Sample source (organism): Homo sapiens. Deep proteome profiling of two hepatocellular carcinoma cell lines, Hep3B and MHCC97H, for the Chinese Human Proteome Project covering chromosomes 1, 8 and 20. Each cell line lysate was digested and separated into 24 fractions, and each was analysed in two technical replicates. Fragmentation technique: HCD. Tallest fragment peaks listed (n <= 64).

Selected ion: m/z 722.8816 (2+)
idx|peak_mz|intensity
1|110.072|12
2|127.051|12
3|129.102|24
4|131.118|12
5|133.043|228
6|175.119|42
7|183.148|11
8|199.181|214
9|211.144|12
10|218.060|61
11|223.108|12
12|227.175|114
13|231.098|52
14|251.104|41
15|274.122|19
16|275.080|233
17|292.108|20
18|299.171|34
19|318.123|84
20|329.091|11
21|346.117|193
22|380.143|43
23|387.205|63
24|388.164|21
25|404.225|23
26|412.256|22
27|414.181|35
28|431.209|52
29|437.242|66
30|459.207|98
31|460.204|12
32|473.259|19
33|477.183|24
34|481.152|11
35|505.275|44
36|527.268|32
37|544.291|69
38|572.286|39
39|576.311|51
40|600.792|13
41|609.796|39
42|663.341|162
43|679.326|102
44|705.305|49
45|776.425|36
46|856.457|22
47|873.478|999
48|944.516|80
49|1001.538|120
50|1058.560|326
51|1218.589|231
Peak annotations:
ion	m/z
y1 +R	175.119
y3 +TQ	404.225
y4 +T	505.275
y5 +A	576.311
y6 +S	663.341
y7 +L	776.425
y8 +P	873.478
y8++	437.242
y9 +A	944.516
y10 +G	1001.538
y11 +G	1058.560
y12 +C(+57.02)	1218.589
y12++	609.796
b2 +LL	227.175
b3 +C(+57.02)	387.205
b6 +GGA	572.286
y8-NH3	856.457
y12-H2O++	600.792
a2	199.181
a6	544.291
int. PL-CO	183.148
int. PL	211.144
int. C(+57.02)G	218.060
int. LC(+57.02)	274.122
int. C(+57.02)GG	275.080
int. C(+57.02)GGA	346.117
int. LC(+57.02)GG	388.164
imm C(cam)	133.043
Sequences that fit:
* LLC(+57.02)GGAPLSATTQR (99%)
Molecular formula: C60H105N19O20S; Explained intensity: 81%; From protein: Fatty acid CoA ligase Acsl3 (ACSL3, O95573); Organism: Homo sapiens; Order taken from the database: T12-Q13